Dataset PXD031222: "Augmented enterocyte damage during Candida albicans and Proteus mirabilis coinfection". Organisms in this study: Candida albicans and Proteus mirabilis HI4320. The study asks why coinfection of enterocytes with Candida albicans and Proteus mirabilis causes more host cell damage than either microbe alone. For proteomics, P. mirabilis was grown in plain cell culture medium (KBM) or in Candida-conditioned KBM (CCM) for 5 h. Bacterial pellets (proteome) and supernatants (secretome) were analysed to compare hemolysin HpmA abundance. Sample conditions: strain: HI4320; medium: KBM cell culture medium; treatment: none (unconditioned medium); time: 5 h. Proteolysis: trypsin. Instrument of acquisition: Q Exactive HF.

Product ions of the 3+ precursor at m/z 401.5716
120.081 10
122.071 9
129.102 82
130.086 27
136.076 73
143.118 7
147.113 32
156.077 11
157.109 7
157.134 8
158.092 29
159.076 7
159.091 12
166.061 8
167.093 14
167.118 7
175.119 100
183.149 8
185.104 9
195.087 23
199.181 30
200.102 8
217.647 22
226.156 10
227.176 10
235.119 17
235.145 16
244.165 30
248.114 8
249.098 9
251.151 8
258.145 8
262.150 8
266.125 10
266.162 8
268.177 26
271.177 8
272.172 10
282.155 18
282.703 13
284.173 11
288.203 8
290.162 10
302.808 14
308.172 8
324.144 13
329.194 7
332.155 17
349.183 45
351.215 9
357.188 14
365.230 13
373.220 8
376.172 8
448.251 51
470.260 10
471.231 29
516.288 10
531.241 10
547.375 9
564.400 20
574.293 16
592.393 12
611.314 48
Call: KRPPIYVSSR, 99%
Monoisotopic mass: 1201.6931 Da; Explained intensity: 39%; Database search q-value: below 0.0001; Taxon: Proteus mirabilis; Observed mass: 1201.693 Da
Ion assignments: [(136.076, "Y immonium"), (157.109, "y1-H2O"), (158.092, "y1-NH3"), (175.119, "y1"), (262.150, "y2"), (268.177, "b2-NH3"), (332.155, "y3-NH3"), (349.183, "y3"), (351.215, "int(RPP)"), (365.230, "b3-NH3"), (448.251, "y4"), (564.400, "a5"), (592.393, "b5"), (611.314, "y5")]